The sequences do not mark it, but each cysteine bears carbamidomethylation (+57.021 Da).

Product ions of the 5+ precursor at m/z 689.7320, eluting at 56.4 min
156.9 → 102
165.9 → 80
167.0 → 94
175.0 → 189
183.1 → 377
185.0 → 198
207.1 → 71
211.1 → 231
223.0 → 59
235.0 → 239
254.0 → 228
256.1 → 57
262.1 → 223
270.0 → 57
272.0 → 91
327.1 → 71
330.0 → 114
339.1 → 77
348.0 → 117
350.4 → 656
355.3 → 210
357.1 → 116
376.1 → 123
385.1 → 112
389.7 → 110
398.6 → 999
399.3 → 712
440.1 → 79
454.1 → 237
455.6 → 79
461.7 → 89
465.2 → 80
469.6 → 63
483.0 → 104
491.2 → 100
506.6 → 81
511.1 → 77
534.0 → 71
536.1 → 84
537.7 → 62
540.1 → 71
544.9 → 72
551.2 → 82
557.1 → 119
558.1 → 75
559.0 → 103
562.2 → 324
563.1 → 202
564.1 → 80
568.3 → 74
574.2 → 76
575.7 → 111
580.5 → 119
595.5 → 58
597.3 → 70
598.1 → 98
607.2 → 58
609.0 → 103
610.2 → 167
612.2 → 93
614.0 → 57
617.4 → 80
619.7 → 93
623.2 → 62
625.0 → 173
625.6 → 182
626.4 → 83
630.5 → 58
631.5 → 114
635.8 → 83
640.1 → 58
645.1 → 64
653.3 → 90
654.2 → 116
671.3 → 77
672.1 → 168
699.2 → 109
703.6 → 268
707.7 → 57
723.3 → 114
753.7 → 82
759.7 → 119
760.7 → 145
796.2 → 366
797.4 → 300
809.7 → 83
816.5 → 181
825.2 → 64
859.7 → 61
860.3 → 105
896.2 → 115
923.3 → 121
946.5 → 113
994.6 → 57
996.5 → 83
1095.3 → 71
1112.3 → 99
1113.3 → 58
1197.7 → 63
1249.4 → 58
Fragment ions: {"y2": 262.1, "y3": 376.1, "y4": 491.2, "y5": 562.2, "y6": 699.2, "y6^2": 350.4, "y7": 796.2, "y7^2": 398.6, "y11": 1112.3, "y12": 1249.4, "y16^2": 816.5, "y17^2": 860.3, "y20^2": 996.5, "b3": 272.0, "b4": 385.1, "y11-NH3": 1095.3, "b3-H2O": 254.0, "b6-H2O": 551.2, "y1 or b2": 175.0, "y11+i": 1113.3}
What it could be:
1. SSPLPSYYSPATTTTTASLIGVHGSGDPHADNSR: 99%
Monoisotopic mass: 3443.6230 Da | Error: +0.2 ppm | Intensity explained: 31% | Cleavages seen: 13 of 33 | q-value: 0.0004 | Neutral mass: 3443.624 Da | Order not shown by the fragments: S1-P3, P5-T14, T15-A17, L19-V22, G24-D27, S33-R34

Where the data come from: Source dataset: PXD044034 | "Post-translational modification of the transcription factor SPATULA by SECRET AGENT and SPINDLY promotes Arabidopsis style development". The sample originates from Arabidopsis thaliana. The study asks how the O-glycosyltransferases SECRET AGENT (O-GlcNAc) and SPINDLY (O-fucose) modify the transcription factor SPATULA during Arabidopsis style development. SPT–sYFP was immunoprecipitated from young inflorescences of a complementation line and of sec-5 and spy-3 mutant backgrounds, gel-separated, and the SPT band analysed for glycosylated N-terminal peptides; in vitro glycosylation assays were also analysed. Experimental condition: material: inflorescence. Proteins were proteolysed with trypsin. Acquired on Orbitrap Fusion with HCD. Low-resolution MS/MS; allow 0.5 m/z on fragment masses.